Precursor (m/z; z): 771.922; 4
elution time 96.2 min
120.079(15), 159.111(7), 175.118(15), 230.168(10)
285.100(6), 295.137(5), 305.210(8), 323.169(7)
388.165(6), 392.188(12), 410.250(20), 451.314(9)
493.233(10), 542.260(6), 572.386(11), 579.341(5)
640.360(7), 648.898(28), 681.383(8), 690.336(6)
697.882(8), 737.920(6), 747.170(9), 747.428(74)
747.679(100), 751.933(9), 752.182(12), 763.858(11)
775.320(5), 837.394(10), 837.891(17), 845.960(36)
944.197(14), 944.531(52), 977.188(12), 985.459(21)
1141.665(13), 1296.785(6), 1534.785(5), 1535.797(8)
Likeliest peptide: (+304.21)-K(+304.21)YEQGFITDPVVLS(+79.97)PK(+304.21)DR
Assignment confidence: strong, 90%
Other contenders: none close
Modified residues: a TMTpro tag on the N-terminus, a TMTpro tag on K1, phosphorylation on S14 and a TMTpro tag on K16
Molecular formula: C119[13C]21H226N27[15N]6O41P
Theoretical neutral mass: 3083.6878 Da
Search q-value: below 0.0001
Protein match: Inosine-5'-monophosphate dehydrogenase 2 (IMPDH2, P12268)
Protein positions: 109-126
Stretches of unproven order: K1-Q4, G5-F6, T8-D9, P10-S14, P15-D17
What each peak is: precursor-H3PO4++++ iso1 at 747.679, precursor-H3PO4++++ at 747.428, b9++ at 845.960, y9-H3PO4++ at 648.898, y4++ at 410.250, imm F at 120.079, y1 at 175.118, y9++ at 697.882, b6++ at 681.383, cleaved tag at 305.210, b7++ at 737.920, y9-H3PO4 at 1296.785, b4++ at 579.341

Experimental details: The study's record names Homo sapiens and Bos taurus. Recorded for this sample: strain: Expi293; material: cell line tryptic peptides; treatment: pooled quench conditions; extract: phosphopeptide enriched (Zr IMAC); pooled channels: Tris, hydroxylamine, methylamine quench. The proteins had been digested by trypsin. Acquisition: HCD on Orbitrap Ascend.